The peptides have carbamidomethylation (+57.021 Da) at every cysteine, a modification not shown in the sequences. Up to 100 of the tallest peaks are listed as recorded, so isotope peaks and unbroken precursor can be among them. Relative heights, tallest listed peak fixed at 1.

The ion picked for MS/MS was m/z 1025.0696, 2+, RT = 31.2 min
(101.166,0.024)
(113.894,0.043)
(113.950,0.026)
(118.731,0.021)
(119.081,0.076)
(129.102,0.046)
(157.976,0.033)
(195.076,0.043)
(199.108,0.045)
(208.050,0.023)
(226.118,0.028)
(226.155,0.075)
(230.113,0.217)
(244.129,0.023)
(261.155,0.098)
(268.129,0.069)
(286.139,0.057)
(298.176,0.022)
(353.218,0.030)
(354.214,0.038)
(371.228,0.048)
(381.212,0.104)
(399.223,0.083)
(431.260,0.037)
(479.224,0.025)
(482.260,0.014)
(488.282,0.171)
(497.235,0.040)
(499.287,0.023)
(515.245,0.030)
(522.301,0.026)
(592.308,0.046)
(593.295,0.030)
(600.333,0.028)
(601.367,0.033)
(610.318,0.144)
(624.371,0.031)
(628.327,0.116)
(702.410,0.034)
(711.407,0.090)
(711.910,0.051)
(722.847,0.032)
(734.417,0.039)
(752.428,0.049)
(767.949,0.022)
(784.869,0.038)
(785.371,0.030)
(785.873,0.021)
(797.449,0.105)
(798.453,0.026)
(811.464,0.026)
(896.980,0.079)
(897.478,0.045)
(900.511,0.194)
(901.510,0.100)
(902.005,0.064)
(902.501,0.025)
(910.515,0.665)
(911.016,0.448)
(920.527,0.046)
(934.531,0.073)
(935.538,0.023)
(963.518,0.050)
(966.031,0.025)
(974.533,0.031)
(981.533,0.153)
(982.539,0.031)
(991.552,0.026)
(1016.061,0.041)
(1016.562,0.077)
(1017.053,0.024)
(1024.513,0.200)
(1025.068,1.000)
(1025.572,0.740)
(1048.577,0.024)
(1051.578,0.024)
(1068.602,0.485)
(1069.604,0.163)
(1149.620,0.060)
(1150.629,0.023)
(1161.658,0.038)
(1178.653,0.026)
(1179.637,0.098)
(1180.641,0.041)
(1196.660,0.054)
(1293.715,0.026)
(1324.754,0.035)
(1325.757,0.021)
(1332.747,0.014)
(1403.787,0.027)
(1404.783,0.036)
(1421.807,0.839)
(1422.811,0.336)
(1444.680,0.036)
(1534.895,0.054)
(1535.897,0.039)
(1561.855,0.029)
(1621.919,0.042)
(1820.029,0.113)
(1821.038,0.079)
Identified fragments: 261.155 y2; 431.260 y4; 488.282 y5; 601.367 y6; 702.410 y7; 900.511 y9; 1068.602 y11; 1196.660 y12; 1324.754 y13; 1421.807 y14; 711.407 y14(2+); 1534.895 y15; 767.949 y15(2+); 1621.919 y16; 811.464 y16(2+); 1820.029 y18; 910.515 y18(2+); 230.113 b2; 515.245 b5; 628.327 b6; 981.533 b9; 1149.620 b11; 1561.855 b15; 129.102 y1-18; 244.129 y2-17; 1051.578 y11-17; 1178.653 y12-18; 1179.637 y12-17; 1403.787 y14-18; 1404.783 y14-17; 966.031 y19-17(2+); 497.235 b5-18; 610.318 b6-18; 963.518 b9-18; 600.333 a6; 1016.061 p-18(2+); 1016.562 p-17(2+); 1025.068 p(2+); 199.108 internal PT; 226.118 internal QP; 226.155 internal PK; 268.129 internal PTS-18; 286.139 internal PTS; 298.176 internal SLP; 354.214 internal PKQ; 399.223 internal PTSL; 522.301 internal PKQPA; 624.371 internal PTSLPK; 711.910 y14(2+) 13C; 901.510 y9 13C; 911.016 y18(2+) 13C; 982.539 b9 13C; 1025.572 p(2+) 13C; 1069.604 y11 13C; 1150.629 b11 13C; 1180.641 y12-17 13C; 1325.757 y13 13C; 1422.811 y14 13C; 1535.897 y15 13C; 1821.038 y18 13C
ID: TQPTSLPKQPAPTTIGGLNK (confident)
Chemical formula: C90H153N25O29; Precursor error: -1.0 ppm; From protein: Microtubule-associated protein 4 (MAP4, P27816); Residues: 719-738; Taxon: Homo sapiens; Order not shown by the fragments: T1-Q2, P3-T4, P10-A11, P12-T13, G17-L18, N19-K20

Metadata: This one is from Homo sapiens. Conditions of this sample: material: right atrium biopsy; clinical group: mitral valve regurgitation; fraction: 8. Protease for the digest: trypsin. Tandem mass spectra were obtained on Q Exactive by means of HCD fragmentation.